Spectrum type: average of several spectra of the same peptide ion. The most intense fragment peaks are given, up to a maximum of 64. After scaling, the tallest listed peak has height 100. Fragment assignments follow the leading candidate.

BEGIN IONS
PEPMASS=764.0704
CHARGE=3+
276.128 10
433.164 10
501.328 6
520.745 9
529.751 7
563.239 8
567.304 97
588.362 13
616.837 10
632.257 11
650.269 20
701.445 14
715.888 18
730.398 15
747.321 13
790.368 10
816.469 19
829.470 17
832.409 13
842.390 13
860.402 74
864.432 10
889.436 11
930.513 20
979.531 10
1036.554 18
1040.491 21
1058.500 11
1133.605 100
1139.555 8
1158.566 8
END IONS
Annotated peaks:
  501.328 y5
  588.362 y6
  701.445 y7
  816.469 y8
  979.531 y9
  1036.554 y10
  1133.605 y11
  567.304 y11(2+)
  616.837 y12(2+)
  715.888 y14(2+)
  276.128 b2
  563.239 b5
  650.269 b6
  747.321 b7
  860.402 b8
  1058.500 b10
  632.257 b6-H2O
  842.390 b8-H2O
  1040.491 b10-H2O
  1139.555 b11-H2O
  832.409 a8
  433.164 int. PGYD
Peptide candidates:
#1 FQATDSPLPTVPGYDLSGVVVK | 99%
Modified residues: none
Formula: C105H164N24O33
Calculated monoisotopic mass: 2289.1893 Da
Intensity explained: 83%
Order taken from the database: F1-Q2, A3-D5, P9-T10, G18-K22

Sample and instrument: The sample was taken from Zea mays. How were the ions fragmented? By CID.